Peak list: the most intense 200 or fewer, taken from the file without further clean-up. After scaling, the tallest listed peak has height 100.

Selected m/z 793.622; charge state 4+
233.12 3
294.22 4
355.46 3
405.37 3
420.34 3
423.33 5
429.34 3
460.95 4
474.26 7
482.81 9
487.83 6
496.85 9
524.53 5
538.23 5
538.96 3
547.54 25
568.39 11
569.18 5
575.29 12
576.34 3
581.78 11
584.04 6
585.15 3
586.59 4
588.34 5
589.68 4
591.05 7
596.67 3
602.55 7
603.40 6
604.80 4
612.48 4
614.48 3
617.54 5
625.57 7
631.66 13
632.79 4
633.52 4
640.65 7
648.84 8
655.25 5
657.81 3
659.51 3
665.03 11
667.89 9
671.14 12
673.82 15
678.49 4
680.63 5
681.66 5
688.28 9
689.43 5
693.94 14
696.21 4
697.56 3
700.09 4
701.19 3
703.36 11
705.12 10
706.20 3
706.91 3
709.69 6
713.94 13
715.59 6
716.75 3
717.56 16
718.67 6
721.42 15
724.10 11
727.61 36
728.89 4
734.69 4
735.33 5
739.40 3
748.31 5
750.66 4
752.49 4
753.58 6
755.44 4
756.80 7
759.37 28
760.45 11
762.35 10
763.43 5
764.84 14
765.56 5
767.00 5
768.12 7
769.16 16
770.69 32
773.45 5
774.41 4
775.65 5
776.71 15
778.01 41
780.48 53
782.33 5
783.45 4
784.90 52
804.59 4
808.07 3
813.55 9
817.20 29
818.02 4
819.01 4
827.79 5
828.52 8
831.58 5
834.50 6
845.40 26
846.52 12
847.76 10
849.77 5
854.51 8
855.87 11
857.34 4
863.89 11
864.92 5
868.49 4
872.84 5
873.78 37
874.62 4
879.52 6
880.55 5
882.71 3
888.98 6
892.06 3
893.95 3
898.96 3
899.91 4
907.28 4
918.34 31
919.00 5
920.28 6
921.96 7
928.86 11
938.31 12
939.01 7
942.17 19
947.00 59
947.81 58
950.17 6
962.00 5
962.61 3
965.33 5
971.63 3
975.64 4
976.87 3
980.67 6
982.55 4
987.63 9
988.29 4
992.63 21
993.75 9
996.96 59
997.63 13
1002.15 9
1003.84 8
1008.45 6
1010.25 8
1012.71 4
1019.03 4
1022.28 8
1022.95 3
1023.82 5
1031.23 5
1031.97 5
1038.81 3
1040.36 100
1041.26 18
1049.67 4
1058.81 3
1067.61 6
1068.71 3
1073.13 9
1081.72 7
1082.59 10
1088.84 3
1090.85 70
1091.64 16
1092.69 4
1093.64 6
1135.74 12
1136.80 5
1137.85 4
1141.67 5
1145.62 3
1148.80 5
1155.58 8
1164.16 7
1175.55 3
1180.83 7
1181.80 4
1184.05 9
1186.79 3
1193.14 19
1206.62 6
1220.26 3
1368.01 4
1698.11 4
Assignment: C(+57.02)KEAIDAGFTSVM(+15.99)IDASHSPFEENVATTK
How sure: high
Other candidates: none
Mods: carbamidomethylation on C1 and oxidation on M13
Chemical formula: C135H211N35O49S2
Explained intensity: 41%
Bonds covered: 16 of 28
Protein match: Fructose-bisphosphate aldolase (fba, P67477)
Labelled peaks: 1040.36 [y(19) 2+] | 1090.85 [y(20) 2+] | 996.96 [y(18) 2+] | 947.00 [y(17) 2+] | 873.78 [y(16) 2+] | 727.61 [y(20) 3+] | 770.69 [b(14) 2+] | 918.34 [b(25) 3+] | 817.20 [y(15) 2+] | 759.37 [y(14) 2+] | 845.40 [b(8)] | 547.54 [b(10) 2+] | 992.63 [b(9)] | 942.17 [b(26) 3+] | 717.56 [b(6)] | 776.71 [y(21) 3+] | 693.94 [y(19) 3+] | 713.94 [b(13) 2+] | 846.52 [b(8) iso1] | 938.31 [y(17)-H2O 2+] | 1135.74 [y(10)] | 724.10 [y(13) 2+] | 665.03 [y(18) 3+] | 863.89 [b(16) 2+] | 568.39 [y(10) 2+] | 762.35 [y(7)] | 496.85 [b(9) 2+] | 987.63 [y(18)-H2O 2+] | 993.75 [b(9) iso1] | 1010.25 [b(19)-H2O 2+] | 602.55 [b(5)] | 1093.64 [b(10)] | 718.67 [b(6) iso1] | 763.43 [y(7) iso1] | 1136.80 [y(10) iso1] | 633.52 [y(6)] | 420.34 [y(4)]

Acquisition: The sample is from Staphylococcus aureus subsp. aureus str. Newman. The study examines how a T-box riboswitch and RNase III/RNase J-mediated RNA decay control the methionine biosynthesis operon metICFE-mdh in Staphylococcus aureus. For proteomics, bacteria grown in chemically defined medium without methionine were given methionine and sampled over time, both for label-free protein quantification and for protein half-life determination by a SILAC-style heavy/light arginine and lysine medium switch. Conditions of this sample: strain: Newman; material: cells; medium: chemically defined medium without methionine; treatment: methionine addition after methionine deprivation; dose: 10 mM methionine; time: 60 min after methionine addition; method: Orbitrap Elite, label-free. Proteins were subjected to digestion with trypsin. Dissociation method: CID. Fragment m/z values are accurate only to about 0.5.